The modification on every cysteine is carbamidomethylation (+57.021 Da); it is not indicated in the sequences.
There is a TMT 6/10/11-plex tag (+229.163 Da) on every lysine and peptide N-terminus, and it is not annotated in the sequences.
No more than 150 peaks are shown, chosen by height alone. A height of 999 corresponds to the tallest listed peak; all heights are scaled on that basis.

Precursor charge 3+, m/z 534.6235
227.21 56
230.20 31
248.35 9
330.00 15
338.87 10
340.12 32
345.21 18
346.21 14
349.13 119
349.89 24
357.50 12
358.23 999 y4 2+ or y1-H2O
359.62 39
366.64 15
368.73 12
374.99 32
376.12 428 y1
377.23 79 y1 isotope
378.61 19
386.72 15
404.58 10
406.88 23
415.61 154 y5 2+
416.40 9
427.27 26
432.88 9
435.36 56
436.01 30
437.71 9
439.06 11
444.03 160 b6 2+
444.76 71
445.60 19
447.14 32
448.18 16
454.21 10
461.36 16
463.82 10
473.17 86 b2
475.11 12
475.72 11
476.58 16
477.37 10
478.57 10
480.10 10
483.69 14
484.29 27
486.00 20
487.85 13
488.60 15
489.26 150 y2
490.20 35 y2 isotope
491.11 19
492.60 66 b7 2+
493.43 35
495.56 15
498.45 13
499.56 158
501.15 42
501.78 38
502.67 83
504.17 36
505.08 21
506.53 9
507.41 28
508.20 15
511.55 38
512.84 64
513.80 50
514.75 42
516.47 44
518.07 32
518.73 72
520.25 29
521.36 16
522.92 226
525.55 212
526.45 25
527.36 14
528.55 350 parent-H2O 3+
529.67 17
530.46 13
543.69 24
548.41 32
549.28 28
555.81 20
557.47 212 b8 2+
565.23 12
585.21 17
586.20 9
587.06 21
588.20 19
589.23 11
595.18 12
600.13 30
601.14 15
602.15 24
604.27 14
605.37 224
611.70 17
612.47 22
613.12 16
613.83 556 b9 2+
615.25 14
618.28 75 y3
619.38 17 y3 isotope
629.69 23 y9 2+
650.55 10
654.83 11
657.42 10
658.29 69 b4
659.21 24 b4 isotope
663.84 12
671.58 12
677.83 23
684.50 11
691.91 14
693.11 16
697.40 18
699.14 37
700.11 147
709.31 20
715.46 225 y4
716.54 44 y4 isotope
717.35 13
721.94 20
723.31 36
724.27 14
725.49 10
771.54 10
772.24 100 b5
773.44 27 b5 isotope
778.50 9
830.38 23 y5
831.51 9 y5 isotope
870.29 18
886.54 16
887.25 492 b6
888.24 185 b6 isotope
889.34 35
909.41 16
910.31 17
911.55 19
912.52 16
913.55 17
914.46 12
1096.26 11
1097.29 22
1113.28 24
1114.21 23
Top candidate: NENANDPELK
Match probability: 0.99
Not ruled out: nothing close
Modifications: only the fixed ones
Molecular formula: C62[13C]8H114N16[15N]2O24
Bonds covered: 8 of 9
Source protein: DnaJ homolog subfamily C member 10 (Dnajc10, Q9DC23)
Protein positions: 376-385
Precursor neutral mass: 1600.849 Da
Order not shown by the fragments: N3-A4

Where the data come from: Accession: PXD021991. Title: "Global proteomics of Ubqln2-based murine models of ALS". Species listed for the study: Homo sapiens and Mus musculus. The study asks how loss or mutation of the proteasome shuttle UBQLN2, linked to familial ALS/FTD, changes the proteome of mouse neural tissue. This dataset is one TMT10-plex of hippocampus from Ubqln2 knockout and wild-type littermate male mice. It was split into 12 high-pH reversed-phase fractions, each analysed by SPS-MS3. Recorded for this sample: material: hippocampus; tmt channels: Ubqln2 knockout and wild type littermates mixed; method: TMT10-plex SPS-MS3, Orbitrap Fusion; fraction: 5. Digestion of the proteins employed trypsin. Fragmentation type: CID. MS2 resolution: low (0.5 m/z tolerance).